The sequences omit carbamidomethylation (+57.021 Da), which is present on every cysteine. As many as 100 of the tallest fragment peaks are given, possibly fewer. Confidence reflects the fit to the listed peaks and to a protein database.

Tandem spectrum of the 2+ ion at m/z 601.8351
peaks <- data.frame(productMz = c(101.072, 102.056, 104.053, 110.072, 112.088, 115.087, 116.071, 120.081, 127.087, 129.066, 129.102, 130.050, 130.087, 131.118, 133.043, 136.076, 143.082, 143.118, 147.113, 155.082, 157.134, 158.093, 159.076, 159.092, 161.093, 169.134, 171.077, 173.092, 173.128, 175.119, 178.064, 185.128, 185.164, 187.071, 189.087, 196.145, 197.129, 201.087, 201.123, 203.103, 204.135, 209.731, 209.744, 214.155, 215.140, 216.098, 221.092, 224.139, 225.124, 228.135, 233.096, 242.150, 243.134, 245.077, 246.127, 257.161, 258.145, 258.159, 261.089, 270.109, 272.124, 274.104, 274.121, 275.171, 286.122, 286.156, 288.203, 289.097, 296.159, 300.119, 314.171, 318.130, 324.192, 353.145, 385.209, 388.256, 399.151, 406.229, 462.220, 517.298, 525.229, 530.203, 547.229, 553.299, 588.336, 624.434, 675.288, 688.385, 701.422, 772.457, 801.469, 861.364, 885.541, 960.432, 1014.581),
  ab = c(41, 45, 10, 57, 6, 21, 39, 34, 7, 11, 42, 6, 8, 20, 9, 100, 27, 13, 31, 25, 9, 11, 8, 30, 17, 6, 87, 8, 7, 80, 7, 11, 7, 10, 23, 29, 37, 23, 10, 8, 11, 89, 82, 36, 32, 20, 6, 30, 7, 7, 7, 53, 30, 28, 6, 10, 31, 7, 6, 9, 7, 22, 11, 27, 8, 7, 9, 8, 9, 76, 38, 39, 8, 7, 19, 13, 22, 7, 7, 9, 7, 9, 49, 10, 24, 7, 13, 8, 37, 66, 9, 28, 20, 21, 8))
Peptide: STEIALAEIQK
Assignment confidence: very high, 99%
Chemical formula: C52H91N13O19
Monoisotopic mass: 1201.6554 Da
Explained intensity: 34%
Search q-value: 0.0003
Neutral mass: 1201.656 Da
Annotation:
mz,ion
147.113,y1
275.171,y2
388.256,y3
517.298,y4
588.336,y5
701.422,y6
772.457,y7
885.541,y8
1014.581,y9
189.087,b2
318.130,b3
129.102,y1-H2O
130.087,y1-NH3
257.161,y2-H2O
258.145,y2-NH3
286.156,y5-NH3++
171.077,b2-H2O
300.119,b3-H2O
161.093,a2
296.159,int EIA-H2O
314.171,int EIA
385.209,int ALAE
101.072,Imm-Q
102.056,Imm-E

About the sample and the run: Sampled organism(s): Macrostomum lignano. Recorded for this sample: strain: DV1; material: tail tissue; extract: deglycosylated. Proteins were subjected to digestion with trypsin. Acquired on Q Exactive with HCD.